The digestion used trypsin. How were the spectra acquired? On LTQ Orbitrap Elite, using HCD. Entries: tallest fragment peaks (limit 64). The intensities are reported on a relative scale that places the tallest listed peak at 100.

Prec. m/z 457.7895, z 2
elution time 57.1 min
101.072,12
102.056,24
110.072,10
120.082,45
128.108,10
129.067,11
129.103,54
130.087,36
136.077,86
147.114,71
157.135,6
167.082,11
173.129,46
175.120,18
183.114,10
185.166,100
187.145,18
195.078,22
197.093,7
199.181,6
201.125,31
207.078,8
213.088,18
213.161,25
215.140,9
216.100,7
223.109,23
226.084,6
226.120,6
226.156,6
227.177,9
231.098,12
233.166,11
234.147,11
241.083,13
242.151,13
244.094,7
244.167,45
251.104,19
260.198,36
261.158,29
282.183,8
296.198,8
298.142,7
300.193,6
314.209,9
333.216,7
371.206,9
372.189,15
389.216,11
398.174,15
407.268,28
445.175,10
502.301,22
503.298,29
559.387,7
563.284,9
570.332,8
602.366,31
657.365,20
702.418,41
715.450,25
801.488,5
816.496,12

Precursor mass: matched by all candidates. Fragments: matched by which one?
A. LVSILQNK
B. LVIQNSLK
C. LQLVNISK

Answer: A
Totals of matched b and y ions: 8 for A, 5 for B and 4 for C.

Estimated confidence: 0.99
What each peak is: 101.07 Q immonium | 129.10 y1-18 | 130.09 y1-17 | 147.11 y1 | 185.17 a2 | 213.16 b2 | 261.16 y2 | 282.18 b3-18 | 296.20 int SIL-18 | 300.19 b3 | 314.21 int SIL | 371.21 y3-18 | 372.19 y3-17 | 389.22 y3 | 502.30 y4 | 702.42 y6 | 801.49 y7